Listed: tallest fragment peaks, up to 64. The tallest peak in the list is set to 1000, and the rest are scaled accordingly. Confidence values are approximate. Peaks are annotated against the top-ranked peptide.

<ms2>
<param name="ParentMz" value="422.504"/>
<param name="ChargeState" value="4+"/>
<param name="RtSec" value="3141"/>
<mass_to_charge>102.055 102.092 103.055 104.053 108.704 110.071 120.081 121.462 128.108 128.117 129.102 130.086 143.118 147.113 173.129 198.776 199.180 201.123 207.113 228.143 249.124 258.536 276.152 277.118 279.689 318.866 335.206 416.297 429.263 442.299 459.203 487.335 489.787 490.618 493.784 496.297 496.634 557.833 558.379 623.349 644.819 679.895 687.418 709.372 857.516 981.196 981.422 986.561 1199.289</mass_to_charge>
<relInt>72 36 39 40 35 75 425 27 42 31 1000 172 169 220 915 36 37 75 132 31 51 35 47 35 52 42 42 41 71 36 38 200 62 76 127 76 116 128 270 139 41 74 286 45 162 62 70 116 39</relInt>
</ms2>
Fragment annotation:
y(1) +K 147.113
y(3) +RL 416.297
y(4) +A 487.335
y(5)^2 +A 279.689
y(6) +E 687.418
y(8) +GL 857.516
y(8)^2 429.263
y(9) +E 986.561
y(9)^2 493.784
y(10)^2 +K 557.833
y(11)^2 +M 623.349
y(12)^2 +L 679.895
y(13)^3 +K 496.297
b(2) +TV 201.123
b(4) +KL 442.299
y(1)-18 129.102
y(1)-17 130.086
y(6)-18^2 335.206
a(2) 173.129
AR internal 228.143
imm. E 102.055
imm. M 104.053
y(13)^3 isotope 496.634
Ranked matches: {"TVKLMKEGLEAARLK": "99%"}
Explained intensity: 68%
Backbone bonds with an ion: 11 of 14
Protein match: Betaine--homocysteine S-methyltransferase 1 (BHMT, Q93088)
Position in protein: 227-241
Neutral mass: 1685.987 Da
Order not fixed by the main ion series: T1-V2, G8-L9, R13-L14

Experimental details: Derived from Homo sapiens. Sample conditions: method: Q Exactive, LC-MS/MS. The enzyme used for digestion was trypsin. Fragmented using HCD.